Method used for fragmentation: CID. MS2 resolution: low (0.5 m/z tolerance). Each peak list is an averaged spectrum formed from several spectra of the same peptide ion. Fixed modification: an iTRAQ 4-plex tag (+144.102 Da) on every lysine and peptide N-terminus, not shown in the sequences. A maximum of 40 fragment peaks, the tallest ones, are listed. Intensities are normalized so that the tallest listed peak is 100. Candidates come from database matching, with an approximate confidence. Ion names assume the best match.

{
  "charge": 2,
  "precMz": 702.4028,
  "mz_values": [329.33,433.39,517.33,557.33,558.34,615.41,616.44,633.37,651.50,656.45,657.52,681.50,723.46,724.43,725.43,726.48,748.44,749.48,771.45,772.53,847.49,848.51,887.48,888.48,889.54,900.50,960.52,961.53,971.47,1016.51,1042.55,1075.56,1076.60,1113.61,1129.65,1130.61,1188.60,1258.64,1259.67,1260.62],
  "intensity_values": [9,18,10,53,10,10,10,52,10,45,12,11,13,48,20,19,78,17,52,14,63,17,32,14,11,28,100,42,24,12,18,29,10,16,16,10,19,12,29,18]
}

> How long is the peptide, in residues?
11 amino acid residues.

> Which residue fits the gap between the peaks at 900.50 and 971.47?
The spacing of 70.97 matches alanine (A), whose residue mass is 71.04.

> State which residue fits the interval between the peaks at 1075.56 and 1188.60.
The distance between the peaks is 113.04, which fits the residue mass of leucine or isoleucine (L/I), 113.08.

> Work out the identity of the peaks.
433.39 (y3 +AAK), 633.37 (y5 +EA), 748.44 (y6 +D), 847.49 (y7 +V), 960.52 (y8 +L), 1075.56 (y9 +D), 1188.60 (y10 +I), 329.33 (b2 +AI), 557.33 (b4 +DL), 656.45 (b5 +V), 771.45 (b6 +D), 900.50 (b7 +E), 971.47 (b8 +A), 1042.55 (b9 +A), 1113.61 (b10 +A), 615.41 (y5-18), 558.34 (b4 M+1), 657.52 (b5 M+1), 749.48 (y6 M+1), 772.53 (b6 M+1), 848.51 (y7 M+1), 961.53 (y8 M+1), 1076.60 (y9 M+1)

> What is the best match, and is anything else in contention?
AIDLVDEAAAK
Certainty: confident

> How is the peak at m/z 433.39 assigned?
The signal at m/z 433.39 corresponds to y3, namely the last 3 residues (AAK), charge 1+.